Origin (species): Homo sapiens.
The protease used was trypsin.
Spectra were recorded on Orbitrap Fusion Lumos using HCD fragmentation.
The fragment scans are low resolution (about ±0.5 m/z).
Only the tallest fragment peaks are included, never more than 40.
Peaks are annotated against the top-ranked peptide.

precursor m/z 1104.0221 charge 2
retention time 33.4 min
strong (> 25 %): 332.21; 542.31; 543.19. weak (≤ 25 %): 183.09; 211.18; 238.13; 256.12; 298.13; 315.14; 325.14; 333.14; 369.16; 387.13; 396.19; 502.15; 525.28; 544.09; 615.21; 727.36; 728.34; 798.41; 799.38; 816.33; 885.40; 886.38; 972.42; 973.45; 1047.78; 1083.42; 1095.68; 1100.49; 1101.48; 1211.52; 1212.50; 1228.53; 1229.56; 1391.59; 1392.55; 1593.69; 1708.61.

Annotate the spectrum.
332.21 y3, 542.31 y5, 727.36 y7, 798.41 y8, 885.40 y9, 972.42 y10, 1100.49 y11, 1228.53 y12, 1047.78 y20^2, 211.18 b2, 298.13 b3, 369.16 b4, 615.21 b6, 816.33 b8, 315.14 y3-NH3, 525.28 y5-NH3, 1083.42 y11-NH3, 1211.52 y12-NH3, 1392.55 b13-NH3, 183.09 a2, 1391.59 y13 or b13-H2O, 1095.68 prec-NH3^2, 543.19 y5 iso1, 886.38 y9 iso1, 973.45 y10 iso1

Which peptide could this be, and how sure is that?
IPSAMDSNYQQSSAGQPINAK [0.99]

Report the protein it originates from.
Myotilin (MYOT, Q9UBF9), residues 112 to 132.

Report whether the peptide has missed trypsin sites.
None present.

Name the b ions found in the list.
b2, b3, b4, b6 and b8.

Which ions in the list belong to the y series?
y3, y5, y7, y8, y9, y10, y11, y12 and y20.